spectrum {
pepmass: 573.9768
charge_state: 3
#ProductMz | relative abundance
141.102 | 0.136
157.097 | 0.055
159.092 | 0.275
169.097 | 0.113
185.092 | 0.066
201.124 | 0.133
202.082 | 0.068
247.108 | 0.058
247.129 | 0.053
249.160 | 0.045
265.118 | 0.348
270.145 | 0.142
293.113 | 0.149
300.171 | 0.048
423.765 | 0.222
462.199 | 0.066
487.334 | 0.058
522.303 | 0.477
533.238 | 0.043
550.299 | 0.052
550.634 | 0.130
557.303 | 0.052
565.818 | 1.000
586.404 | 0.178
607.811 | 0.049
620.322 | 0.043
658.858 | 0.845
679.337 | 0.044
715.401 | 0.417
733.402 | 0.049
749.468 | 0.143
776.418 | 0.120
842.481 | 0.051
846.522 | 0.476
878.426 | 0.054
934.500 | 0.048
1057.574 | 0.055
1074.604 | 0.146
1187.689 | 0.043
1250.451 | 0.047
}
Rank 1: APSNYLNNPYVRKAL
Conf.: 0.99
Molecular formula: C78H122N22O22
Error: -1.1 ppm
Matched intensity: 28%
Backbone bonds with an ion: 8 of 14
From protein: Lysosomal protective protein (Ctsa, P16675)
Precursor neutral mass: 1718.909 Da
Fragment matches:
y4+ 487.334
y5+ +V 586.404
y6+ +Y 749.468
y7+ +P 846.522
y7++ 423.765
y9+ +NN 1074.604
y10+ +L 1187.689
y13++ +SNY 776.418
y14+++ +P 550.299
b2+ +AP 169.097
b5+ +SNY 533.238
y9-NH3+ 1057.574
a2+ 141.102
internal-PSNY 462.199

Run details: Keep in mind that nobody digested this sample with a protease before measuring it. Run on Q Exactive.